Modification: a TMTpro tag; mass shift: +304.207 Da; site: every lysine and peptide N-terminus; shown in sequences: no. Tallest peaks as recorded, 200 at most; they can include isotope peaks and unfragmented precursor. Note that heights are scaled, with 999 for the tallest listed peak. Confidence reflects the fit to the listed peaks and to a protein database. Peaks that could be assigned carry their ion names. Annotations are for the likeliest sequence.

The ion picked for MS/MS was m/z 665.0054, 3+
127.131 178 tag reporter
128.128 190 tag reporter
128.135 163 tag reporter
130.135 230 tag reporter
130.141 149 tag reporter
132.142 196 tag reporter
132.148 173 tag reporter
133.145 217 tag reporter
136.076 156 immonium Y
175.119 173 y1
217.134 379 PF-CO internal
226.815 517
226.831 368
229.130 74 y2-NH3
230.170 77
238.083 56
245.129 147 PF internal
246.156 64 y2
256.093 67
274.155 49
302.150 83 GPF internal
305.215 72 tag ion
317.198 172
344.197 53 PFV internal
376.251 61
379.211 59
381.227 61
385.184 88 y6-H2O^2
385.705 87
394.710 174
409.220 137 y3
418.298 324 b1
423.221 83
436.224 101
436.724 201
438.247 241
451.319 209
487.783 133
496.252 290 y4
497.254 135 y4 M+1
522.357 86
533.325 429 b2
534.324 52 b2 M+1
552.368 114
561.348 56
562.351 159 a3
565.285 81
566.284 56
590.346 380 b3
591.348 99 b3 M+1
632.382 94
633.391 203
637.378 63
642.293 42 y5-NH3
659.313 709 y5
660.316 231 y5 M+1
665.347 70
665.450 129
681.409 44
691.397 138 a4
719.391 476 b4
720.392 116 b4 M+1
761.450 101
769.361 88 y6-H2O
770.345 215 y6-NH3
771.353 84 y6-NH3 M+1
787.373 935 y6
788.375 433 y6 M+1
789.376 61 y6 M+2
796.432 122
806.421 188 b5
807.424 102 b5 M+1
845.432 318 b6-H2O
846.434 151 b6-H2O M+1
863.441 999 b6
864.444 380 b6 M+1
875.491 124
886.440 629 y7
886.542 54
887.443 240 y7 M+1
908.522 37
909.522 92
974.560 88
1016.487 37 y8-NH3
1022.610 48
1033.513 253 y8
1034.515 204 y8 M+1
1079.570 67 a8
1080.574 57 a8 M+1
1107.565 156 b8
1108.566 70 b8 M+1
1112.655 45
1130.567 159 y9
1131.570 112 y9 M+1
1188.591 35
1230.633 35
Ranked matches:
#1 LDGESGPFVQYSYAR (prob. 0.99)
PTMs: only the fixed ones; Formula: C84[13C]7H134N20[15N]2O28; Monoisotopic mass: 1991.9913 Da; Mass error: +1.5 ppm; Intensity explained: 73%; Backbone bonds with an ion: 14 of 14; Protein: Arginine--tRNA ligase (argS, Q6MLI2); Residues: 456-470; Species: Bdellovibrio bacteriovorus; Observed mass: 1991.994 Da

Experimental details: Source organism: Bdellovibrio bacteriovorus HD100. Sample details: strain: HD100 and K-12 MG1655; material: cell pellet; genotype: wild type; medium: Ca/HEPES buffer. Digestion of the proteins employed trypsin. Data were collected on Orbitrap Fusion Lumos.